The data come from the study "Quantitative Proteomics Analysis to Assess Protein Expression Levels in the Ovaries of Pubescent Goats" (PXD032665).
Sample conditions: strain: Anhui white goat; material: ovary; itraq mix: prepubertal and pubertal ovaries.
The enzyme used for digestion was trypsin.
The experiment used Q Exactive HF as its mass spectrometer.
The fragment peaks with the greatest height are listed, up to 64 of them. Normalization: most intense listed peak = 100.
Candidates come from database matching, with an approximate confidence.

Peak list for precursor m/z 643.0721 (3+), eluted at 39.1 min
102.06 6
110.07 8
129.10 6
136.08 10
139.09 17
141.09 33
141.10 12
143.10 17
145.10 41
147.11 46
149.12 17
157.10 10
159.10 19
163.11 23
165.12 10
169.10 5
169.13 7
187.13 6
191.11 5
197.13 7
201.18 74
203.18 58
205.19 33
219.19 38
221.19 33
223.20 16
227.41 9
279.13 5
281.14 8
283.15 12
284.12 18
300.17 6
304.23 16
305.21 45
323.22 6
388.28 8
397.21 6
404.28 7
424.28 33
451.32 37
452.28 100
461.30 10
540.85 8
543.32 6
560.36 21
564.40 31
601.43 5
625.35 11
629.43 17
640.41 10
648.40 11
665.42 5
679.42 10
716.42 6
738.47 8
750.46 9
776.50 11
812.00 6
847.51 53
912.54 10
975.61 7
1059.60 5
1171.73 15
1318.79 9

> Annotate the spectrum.
y1 at 451.32, y2 at 564.40, y3 at 679.42, y4 at 750.46, y5 at 847.51, y6^2 at 640.41, y8^2 at 738.47, b1 at 452.28, b3 at 648.40, b4^2 at 540.85, a1 at 424.28, int PAD at 284.12, int PADL at 397.21, int K(+304.21)PAD at 716.42, int PVK(+304.21)PAD at 912.54, whole tag at 305.21

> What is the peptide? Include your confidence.
* (+304.21)-FPVK(+304.21)PADLK(+304.21)	confident, 99%

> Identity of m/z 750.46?
The peak at m/z 750.46 is y4: the last 4 residues (ADLK), charge 1+.

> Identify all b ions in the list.
b1, b3 and b4.

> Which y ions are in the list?
y1, y2, y3, y4, y5, y6 and y8.